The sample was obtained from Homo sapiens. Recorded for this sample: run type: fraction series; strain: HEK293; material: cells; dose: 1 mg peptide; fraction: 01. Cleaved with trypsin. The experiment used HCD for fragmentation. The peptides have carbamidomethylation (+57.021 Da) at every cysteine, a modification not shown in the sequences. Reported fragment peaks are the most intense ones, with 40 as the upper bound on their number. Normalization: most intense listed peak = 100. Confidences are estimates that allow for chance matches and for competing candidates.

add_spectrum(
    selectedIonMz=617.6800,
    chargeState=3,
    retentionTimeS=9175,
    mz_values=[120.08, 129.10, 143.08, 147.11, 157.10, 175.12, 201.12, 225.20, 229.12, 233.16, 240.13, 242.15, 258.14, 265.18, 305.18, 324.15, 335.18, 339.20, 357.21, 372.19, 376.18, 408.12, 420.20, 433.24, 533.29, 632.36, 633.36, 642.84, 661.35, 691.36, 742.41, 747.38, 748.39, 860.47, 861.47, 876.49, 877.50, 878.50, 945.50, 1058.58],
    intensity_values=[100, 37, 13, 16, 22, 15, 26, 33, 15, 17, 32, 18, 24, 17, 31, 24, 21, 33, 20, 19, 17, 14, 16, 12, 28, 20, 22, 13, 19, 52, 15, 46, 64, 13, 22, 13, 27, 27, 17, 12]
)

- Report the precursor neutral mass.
  In daltons, 1850.018, from (m/z − 1.00728) × 3.

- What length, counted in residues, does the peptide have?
  17 residues in total.

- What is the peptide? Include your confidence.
    [+43.0058]-LTVLPPELGNLDLTGQK | 90%

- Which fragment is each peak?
  147.11	y1
433.24	y4
661.35	y6
945.50	y9
1058.58	y10
642.84	y12++
691.36	y13++
157.10	b1
258.14	b2
357.21	b3
240.13	b2-H2O
339.20	b3-H2O
129.10	a1
324.15	internal PPE

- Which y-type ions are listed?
  y1, y4, y6, y9, y10, y12 and y13.

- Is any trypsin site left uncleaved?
  No missed sites.